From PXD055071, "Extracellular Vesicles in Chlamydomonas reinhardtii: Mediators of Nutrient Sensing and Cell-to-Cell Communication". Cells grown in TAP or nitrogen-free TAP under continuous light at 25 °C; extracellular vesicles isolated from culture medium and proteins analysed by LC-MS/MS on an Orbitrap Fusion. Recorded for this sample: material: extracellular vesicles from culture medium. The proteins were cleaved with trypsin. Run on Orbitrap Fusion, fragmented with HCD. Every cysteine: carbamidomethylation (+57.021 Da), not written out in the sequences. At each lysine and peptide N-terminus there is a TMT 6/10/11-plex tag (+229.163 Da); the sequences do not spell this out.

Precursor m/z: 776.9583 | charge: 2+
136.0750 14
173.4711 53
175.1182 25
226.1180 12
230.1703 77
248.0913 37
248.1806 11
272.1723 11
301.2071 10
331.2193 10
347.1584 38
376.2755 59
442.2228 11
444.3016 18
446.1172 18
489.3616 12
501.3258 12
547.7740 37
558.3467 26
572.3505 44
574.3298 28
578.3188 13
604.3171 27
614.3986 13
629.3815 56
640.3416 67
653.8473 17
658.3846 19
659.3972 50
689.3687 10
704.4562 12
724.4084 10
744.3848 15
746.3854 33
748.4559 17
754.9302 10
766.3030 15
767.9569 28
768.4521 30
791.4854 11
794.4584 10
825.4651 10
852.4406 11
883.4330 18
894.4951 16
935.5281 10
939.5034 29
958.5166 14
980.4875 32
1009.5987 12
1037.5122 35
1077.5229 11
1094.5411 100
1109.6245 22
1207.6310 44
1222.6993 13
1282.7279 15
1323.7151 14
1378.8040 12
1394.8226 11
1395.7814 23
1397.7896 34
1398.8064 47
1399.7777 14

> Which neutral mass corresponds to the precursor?
With 1.00728 as the proton mass, (m/z − 1.00728) × 2 = 1551.902 Da.

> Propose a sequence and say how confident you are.
TLGINTFNSK
Posterior probability: 99%
Other candidates: none close

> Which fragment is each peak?
whole tag 230.17 | y1 376.28 | precursor-NH3++ 768.45 | y6 939.50 | precursor-H2O++ 767.96 | y8 1109.62 | b2 444.30 | y9 1222.70 | b4 614.40 | b3 501.33 | y4 724.41 | b1 331.22 | y5 825.47

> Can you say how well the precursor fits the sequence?
Against the calculated m/z of 776.9586, the error is -0.4 ppm.

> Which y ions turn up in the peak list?
y1, y4, y5, y6, y8 and y9.

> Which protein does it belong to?
Uncharacterized protein (CHLRE_06g291850v5, A0A2K3DQB9), residues 435 to 444.